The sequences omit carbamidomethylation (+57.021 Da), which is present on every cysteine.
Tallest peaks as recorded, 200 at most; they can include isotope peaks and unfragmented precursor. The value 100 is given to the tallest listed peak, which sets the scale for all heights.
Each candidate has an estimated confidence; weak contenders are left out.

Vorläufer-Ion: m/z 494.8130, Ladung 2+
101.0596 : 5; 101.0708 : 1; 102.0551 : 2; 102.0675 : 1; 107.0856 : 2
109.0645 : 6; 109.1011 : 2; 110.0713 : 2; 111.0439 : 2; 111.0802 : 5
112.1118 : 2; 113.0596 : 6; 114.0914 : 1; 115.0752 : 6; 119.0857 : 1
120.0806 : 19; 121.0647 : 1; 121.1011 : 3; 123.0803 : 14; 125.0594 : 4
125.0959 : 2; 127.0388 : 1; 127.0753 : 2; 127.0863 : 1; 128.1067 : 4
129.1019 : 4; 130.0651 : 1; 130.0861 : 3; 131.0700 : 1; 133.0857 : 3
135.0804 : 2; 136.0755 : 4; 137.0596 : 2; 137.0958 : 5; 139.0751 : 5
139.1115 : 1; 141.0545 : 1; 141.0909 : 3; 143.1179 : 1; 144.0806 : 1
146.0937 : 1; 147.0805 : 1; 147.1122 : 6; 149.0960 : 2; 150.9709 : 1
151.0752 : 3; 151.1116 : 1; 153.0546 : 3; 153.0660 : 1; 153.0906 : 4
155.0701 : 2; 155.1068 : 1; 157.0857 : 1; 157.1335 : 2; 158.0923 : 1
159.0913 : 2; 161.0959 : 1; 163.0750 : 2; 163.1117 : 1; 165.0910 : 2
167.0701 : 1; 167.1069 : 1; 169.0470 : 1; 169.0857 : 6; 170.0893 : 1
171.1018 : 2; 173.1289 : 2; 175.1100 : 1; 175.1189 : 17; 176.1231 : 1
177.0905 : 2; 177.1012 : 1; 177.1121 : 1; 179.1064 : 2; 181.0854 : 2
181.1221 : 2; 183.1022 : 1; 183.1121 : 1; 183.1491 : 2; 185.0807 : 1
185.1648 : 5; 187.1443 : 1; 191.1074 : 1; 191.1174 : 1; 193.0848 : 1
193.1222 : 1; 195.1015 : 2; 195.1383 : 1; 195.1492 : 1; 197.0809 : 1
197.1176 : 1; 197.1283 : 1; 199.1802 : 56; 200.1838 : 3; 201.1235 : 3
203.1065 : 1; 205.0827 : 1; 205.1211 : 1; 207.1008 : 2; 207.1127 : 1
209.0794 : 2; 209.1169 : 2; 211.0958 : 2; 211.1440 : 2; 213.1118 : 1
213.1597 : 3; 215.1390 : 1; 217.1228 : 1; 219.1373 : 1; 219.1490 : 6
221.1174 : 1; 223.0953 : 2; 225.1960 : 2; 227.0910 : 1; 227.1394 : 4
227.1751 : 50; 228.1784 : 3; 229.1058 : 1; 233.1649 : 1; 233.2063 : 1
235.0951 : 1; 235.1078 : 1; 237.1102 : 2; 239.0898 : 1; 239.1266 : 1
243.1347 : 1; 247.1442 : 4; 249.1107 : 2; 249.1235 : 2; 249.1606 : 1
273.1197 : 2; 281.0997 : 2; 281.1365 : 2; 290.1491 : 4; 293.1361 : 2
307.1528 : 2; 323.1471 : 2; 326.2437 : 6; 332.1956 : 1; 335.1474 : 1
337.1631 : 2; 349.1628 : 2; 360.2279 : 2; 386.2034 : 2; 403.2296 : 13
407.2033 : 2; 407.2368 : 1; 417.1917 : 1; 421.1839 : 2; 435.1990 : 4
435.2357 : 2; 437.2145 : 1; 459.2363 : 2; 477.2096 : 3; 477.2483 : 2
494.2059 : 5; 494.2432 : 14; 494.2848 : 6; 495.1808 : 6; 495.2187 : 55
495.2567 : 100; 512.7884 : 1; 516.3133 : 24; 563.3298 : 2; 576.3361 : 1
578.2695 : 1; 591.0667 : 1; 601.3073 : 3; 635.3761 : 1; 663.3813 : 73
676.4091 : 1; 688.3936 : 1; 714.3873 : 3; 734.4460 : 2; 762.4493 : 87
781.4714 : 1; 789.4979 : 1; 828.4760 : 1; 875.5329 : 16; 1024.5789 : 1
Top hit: LLVFILDR
Posterior probability: 99%
Modified residues: none; Formula: C48H81N11O11; Theoretical neutral mass: 987.6117 Da; Precursor error: -0.3 ppm; Backbone bonds with an ion: 7 of 7; Neutral mass: 987.611 Da
Matched peaks:
- y1, 175.1189
- y2, 290.1491
- y3, 403.2296
- y4, 516.3133
- y5, 663.3813
- y5++, 332.1956
- y6, 762.4493
- y7, 875.5329
- b2, 227.1751
- b3, 326.2437
- y1-NH3, 158.0923
- y2-NH3, 273.1197
- y3-NH3, 386.2034
- a2, 199.1802
- internal LV-CO, 185.1648
- internal LV, 213.1597
- internal VF-CO, 219.1490
- internal VF, 247.1442
- internal LVF, 360.2279
- immonium F, 120.0806
- y1 M+1, 176.1231
- a2 M+1, 200.1838
- b2 M+1, 228.1784

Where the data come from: Biological source: Nicotiana benthamiana. Sample details: material: leaf nuclear fractions and isolated Cajal bodies; extract: fluorescence-activated sorted nuclei and particles, crosslink reversed; method: label-free, Orbitrap Exploris 480, top20 HCD; pooled peak list. The peptides come from proteins digested with trypsin. Charge deconvolution was applied to those fragments whose charge was readable.